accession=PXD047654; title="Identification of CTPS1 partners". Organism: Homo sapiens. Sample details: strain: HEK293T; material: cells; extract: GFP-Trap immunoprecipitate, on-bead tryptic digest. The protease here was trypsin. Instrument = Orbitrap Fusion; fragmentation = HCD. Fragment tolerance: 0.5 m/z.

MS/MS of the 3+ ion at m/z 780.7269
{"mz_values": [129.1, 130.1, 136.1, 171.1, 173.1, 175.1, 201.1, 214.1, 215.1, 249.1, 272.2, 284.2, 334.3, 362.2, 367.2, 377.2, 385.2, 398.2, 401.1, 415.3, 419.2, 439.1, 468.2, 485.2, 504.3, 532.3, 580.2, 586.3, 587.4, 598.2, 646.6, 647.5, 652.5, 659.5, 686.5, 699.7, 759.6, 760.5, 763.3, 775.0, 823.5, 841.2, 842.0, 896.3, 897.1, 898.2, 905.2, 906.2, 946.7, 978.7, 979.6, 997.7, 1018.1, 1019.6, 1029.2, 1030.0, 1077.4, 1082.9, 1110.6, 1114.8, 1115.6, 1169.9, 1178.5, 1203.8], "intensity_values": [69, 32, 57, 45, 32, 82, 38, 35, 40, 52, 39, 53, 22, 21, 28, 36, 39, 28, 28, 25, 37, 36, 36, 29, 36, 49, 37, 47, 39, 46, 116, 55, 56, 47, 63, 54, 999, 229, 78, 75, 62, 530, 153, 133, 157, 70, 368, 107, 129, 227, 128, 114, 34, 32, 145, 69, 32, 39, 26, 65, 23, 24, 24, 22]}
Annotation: y1 +R 175.1, y11^2 646.6, y13^2 +PE 759.6, y14^2 +Y 841.2, y15^2 +Q 905.2, y16^2 +M(+15.99) 978.7, y17^2 +T 1029.2, b2 +LG 171.1, b3 +L 284.2, b4 +T 385.2, b5 +M(+15.99) 532.3, b7 +QY 823.5, b4-H2O 367.2, y15-H2O^2 or y15-NH3^2 896.3, immonium Y 136.1
Likeliest peptide: LGLTM(+15.99)QYPEGYLEALANRER (90%)
Monoisotopic mass: 2339.1580 Da; Mass error: +0.4 ppm; Share of listed intensity explained: 52%; Bonds covered: 8 of 19; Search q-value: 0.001; Protein's organism: Homo sapiens; Observed mass: 2339.159 Da